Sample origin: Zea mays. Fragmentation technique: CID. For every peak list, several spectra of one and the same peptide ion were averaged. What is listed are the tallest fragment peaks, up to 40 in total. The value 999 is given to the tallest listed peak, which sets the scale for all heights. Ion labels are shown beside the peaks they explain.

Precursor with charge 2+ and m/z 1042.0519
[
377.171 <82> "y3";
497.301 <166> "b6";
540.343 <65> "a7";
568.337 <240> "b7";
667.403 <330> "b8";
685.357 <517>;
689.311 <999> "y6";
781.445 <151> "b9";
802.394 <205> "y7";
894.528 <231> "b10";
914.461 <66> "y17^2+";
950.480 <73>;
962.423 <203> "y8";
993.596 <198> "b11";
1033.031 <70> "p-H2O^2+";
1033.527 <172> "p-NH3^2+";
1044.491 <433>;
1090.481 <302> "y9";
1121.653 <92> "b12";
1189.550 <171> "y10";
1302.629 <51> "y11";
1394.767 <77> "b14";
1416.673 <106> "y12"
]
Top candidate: IAALGAAVNLVQC[+57.0215]LPTNSDR
How sure: 99%
PTMs: carbamidomethylation on C13 | Monoisotopic mass: 2082.0892 Da | Share of listed intensity explained: 80% | Bond coverage: 11 of 19